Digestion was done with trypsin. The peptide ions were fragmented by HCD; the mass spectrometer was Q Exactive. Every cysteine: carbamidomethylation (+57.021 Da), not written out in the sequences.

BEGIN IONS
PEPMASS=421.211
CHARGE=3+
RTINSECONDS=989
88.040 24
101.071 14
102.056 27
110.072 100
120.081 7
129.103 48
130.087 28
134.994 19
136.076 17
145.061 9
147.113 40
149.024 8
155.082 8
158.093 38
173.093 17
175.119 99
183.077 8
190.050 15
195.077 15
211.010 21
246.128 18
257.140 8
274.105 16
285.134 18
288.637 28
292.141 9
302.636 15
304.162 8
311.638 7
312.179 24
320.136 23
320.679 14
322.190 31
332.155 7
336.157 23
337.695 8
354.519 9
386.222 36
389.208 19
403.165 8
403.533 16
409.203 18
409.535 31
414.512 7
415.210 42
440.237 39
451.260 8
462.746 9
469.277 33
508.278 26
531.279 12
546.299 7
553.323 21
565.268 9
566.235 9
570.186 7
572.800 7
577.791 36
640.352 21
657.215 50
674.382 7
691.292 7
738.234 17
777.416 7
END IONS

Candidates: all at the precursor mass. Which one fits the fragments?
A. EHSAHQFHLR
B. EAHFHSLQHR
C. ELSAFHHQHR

B, which is EAHFHSLQHR. Counting the matched b and y ions gives 1 for A, 11 for B and 3 for C.

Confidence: 0.99
Fragment assignments:
ion	m/z
imm Q	101.071
a_1	102.056
imm H	110.072
imm F	120.081
y_1-NH3	158.093
a_2	173.093
y_1	175.119
b_2-H2O	183.077
internal HF-CO	257.140
internal HF	285.134
b_5-H2O 2+	302.636
b_5 2+	311.638
y_2	312.179
b_3-H2O	320.136
y_5 2+	320.679
y_8 3+	354.519
y_6 2+	389.208
precursor-H2O 3+	415.210
y_3	440.237
y_7 2+	462.746
y_8 2+	531.279
y_4	553.323
y_5	640.352
b_6-H2O	691.292
y_6	777.416